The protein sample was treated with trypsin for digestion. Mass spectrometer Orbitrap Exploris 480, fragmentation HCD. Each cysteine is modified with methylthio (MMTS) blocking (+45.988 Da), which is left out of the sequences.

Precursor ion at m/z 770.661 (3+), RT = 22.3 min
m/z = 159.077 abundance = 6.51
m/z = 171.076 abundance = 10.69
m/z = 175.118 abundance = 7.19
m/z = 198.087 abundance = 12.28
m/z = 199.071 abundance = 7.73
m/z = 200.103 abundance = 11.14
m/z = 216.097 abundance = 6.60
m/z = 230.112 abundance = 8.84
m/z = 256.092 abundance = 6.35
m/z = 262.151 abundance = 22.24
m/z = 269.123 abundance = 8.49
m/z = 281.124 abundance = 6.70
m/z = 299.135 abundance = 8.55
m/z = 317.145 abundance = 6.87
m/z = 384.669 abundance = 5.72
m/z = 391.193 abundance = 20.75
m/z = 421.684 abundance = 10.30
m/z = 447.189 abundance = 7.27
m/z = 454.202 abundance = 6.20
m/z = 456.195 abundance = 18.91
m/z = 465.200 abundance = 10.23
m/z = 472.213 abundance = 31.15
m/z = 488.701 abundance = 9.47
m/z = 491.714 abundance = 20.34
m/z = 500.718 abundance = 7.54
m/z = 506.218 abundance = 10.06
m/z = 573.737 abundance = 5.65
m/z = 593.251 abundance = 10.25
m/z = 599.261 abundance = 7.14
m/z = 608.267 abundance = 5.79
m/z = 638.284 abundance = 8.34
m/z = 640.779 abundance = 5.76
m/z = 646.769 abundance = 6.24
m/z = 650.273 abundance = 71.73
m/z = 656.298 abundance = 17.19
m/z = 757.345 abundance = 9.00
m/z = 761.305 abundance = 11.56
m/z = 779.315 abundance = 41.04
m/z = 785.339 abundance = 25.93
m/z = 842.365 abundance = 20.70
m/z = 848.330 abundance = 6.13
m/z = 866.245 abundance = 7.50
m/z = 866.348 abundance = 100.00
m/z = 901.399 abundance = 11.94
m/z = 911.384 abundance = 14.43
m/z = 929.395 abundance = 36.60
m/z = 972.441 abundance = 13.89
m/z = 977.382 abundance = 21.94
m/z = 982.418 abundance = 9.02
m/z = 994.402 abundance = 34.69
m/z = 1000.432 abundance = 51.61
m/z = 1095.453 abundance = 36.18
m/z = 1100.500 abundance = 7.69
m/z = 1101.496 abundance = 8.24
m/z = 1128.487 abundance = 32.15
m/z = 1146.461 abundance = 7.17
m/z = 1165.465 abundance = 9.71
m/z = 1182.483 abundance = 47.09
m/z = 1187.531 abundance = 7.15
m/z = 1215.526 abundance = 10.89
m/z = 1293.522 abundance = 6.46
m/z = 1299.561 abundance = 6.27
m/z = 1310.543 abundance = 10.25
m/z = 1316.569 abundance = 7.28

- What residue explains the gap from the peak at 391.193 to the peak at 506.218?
  The spacing of 115.025 matches aspartate (D), whose residue mass is 115.027.

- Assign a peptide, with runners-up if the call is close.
  ERGEPSEGSAQSTQSEGSDESR (99%)

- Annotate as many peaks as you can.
  y1 +R (175.118); y2 +S (262.151); y3 +E (391.193); y4 +D (506.218); y5 +S (593.251); y6 +G (650.273); y7 +E (779.315); y8 +S (866.348); y9 +Q (994.402); y10 +T (1095.453); y11 +S (1182.483); y12 +Q (1310.543); b4 (472.213); b6 +PS (656.298); b7 +E (785.339); b8 +G (842.365); b8^2 (421.684); b9 +S (929.395); b9^2 (465.200); b10 +A (1000.432); b10^2 (500.718); b11 +Q (1128.487); b12 +S (1215.526); b12^2 (608.267); b13 +T (1316.569); y7-H2O (761.305); y8-H2O (848.330); y9-NH3 (977.382); y9-H2O^2 (488.701); y11-NH3 (1165.465); y12-NH3 (1293.522); y12-H2O^2 (646.769); b2-NH3 (269.123); b4-H2O (454.202); b6-H2O (638.284); b9-H2O (911.384); b9-H2O^2 (456.195); b10-H2O (982.418); b10-H2O^2 (491.714); b12-H2O^2 (599.261); a7 (757.345); a9 (901.399); a10 (972.441); a11 (1100.500); a12 (1187.531); int. SA (159.077); int. QS-H2O (198.087); int. AQ (200.103); int. QS (216.097); int. TQ (230.112); int. QST-H2O (299.135); int. QST (317.145); a11 13C (1101.496)

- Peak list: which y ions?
  y1, y2, y3, y4, y5, y6, y7, y8, y9, y10, y11 and y12.

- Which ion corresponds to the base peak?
  m/z 866.348 is y8: the last 8 residues (SEGSDESR), charge 1+.

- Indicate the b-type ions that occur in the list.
  b4, b6, b7, b8, b9, b10, b11, b12 and b13.

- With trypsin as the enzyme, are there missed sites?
  Yes, 1; the enzyme did not cut after R2.